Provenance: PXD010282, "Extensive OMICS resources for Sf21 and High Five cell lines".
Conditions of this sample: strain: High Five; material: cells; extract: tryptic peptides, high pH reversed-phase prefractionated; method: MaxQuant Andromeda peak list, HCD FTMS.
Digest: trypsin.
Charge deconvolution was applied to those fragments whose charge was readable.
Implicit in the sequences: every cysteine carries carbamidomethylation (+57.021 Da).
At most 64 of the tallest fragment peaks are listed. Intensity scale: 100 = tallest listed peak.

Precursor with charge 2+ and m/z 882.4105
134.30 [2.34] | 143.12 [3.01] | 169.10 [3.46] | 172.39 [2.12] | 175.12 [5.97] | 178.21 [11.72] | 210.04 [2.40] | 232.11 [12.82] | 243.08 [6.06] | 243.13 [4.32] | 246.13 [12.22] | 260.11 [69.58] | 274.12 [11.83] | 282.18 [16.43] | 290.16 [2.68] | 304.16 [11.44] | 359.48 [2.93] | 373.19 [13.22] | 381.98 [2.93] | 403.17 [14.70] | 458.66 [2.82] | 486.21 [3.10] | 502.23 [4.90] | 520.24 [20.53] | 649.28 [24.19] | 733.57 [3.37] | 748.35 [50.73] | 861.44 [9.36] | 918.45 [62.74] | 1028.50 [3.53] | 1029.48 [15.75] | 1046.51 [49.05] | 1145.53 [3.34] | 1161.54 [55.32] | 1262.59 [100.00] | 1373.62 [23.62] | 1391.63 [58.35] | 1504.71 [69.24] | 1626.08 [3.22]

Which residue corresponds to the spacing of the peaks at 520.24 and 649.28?
With a residue mass of 129.04, glutamate (E) matches the gap of 129.04.

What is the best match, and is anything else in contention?
VCLETDQGIVESEER (0.99)

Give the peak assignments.
175.12 → y(1)
232.11 → a(2)
243.13 → internal LE
246.13 → internal CL-CO
260.11 → b(2)
274.12 → internal CL
304.16 → y(2)
373.19 → b(3)
403.17 → internal CLE
502.23 → b(4)
520.24 → y(4)
649.28 → y(5)
748.35 → y(6)
861.44 → y(7)
918.45 → y(8)
1028.50 → y(9)-H2O
1029.48 → y(9)-NH3
1046.51 → y(9)
1161.54 → y(10)
1262.59 → y(11)
1373.62 → y(12)-H2O
1391.63 → y(12)
1504.71 → y(13)